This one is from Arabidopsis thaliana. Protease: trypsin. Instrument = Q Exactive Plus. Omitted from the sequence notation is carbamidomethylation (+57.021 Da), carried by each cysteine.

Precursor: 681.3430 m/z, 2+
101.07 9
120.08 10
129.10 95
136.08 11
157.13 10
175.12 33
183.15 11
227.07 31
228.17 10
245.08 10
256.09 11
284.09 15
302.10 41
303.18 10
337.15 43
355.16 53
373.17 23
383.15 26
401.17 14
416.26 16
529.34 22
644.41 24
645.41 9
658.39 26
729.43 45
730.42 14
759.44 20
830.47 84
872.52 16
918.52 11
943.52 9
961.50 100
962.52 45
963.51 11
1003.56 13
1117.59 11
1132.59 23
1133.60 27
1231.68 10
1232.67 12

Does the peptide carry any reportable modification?
Modifications to report: none.

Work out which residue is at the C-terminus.
It is arginine (R).

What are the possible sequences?
#1 EDGVMTAELLQR 99%

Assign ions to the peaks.
175.12 (y1), 303.18 (y2), 416.26 (y3), 529.34 (y4), 658.39 (y5), 729.43 (y6), 830.47 (y7), 961.50 (y8), 1117.59 (y10), 245.08 (b2), 302.10 (b3), 401.17 (b4), 227.07 (b2-18), 284.09 (b3-18), 383.15 (b4-18), 373.17 (a4), 101.07 (Q immonium)

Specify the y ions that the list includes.
y1, y2, y3, y4, y5, y6, y7, y8 and y10.

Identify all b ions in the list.
b2, b3 and b4.

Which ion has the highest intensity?
Peak at m/z 961.50, assigned y8: the last 8 residues (MTAELLQR), charge 1+.